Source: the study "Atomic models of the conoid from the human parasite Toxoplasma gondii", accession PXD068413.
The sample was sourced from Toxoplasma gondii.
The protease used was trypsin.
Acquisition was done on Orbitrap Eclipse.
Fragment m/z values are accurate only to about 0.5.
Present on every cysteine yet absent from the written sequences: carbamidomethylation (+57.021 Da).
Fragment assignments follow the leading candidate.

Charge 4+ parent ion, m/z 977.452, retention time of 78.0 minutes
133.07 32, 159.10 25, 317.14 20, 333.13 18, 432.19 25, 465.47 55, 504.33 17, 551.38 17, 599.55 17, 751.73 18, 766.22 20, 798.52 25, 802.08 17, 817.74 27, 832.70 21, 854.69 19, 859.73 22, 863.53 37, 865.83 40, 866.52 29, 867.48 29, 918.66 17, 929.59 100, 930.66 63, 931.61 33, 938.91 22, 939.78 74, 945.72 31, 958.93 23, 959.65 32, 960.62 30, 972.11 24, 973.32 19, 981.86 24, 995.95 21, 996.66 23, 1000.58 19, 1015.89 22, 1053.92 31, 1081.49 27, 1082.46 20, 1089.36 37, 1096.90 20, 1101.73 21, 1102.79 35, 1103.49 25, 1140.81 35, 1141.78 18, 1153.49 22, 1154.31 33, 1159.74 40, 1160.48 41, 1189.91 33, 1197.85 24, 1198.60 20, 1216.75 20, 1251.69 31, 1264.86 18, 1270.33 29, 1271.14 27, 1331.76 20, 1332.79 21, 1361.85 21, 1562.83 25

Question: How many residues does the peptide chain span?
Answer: 35 residues.

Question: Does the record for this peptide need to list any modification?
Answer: Yes, this peptide has oxidation on M7.

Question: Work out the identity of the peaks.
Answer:
504.33,y4
929.59,y8
465.47,y8++
1000.58,y9
1101.73,y10
551.38,y10++
1216.75,y11
1331.76,y12
939.78,y17++
995.95,y18++
1089.36,y19++
1153.49,y20++
981.86,y26+++
1053.92,y28+++
1102.79,y29+++
1197.85,y32+++
317.14,b3
432.19,b4
766.22,b14++
865.83,b16++
958.93,b17++
1015.89,b18++
1198.60,y11-H2O
1103.49,b10-H2O
159.10,immonium W
930.66,y8 isotope

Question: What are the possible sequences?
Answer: VGCDGLM(ox)TDRPALQAEWLCSEGLDDTAPAEKDKEL [99%]

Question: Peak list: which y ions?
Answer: y4, y8, y9, y10, y11, y12, y17, y18, y19, y20, y26, y28, y29 and y32.

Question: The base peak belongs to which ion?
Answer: Peak at m/z 929.59, assigned y8: the last 8 residues (PAEKDKEL), charge 1+.

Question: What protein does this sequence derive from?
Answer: Glycerophosphodiester phosphodiesterase family protein (TGME49_256090, S8F6R9), residues 333 to 367.